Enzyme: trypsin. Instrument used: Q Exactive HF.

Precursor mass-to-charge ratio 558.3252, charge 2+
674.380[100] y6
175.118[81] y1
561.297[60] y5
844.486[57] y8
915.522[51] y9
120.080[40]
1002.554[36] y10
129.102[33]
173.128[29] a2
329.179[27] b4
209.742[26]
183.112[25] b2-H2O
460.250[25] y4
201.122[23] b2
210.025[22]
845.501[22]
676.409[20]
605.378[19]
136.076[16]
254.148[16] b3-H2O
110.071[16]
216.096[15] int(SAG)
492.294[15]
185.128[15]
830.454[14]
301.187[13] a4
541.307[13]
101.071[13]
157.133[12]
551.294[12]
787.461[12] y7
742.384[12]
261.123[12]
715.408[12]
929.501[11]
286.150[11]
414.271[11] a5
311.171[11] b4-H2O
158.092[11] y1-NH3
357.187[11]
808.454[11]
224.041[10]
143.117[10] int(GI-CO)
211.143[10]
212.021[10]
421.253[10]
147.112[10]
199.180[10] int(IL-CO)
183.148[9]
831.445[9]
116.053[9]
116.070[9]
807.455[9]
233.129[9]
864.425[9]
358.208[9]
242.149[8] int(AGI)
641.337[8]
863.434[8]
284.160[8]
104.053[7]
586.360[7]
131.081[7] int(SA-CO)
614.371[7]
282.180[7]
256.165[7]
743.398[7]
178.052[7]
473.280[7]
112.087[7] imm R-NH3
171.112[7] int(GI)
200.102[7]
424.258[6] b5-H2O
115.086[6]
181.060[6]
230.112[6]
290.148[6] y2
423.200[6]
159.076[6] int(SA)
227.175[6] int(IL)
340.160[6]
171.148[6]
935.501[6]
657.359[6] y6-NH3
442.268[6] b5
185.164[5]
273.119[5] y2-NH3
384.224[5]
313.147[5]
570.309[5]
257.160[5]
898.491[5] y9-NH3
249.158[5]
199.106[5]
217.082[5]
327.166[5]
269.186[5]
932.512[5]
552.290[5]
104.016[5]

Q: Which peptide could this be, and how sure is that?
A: LSAGILTGLDR, probability 99%

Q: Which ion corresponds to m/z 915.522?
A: m/z 915.522: y9, the last 9 residues (AGILTGLDR), charge 1+.

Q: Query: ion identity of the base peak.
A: m/z 674.380 is labelled y6, which refers to the last 6 residues (LTGLDR), charge 1+.

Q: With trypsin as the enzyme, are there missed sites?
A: Missed sites: 0.

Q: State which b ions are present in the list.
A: b2, b4 and b5.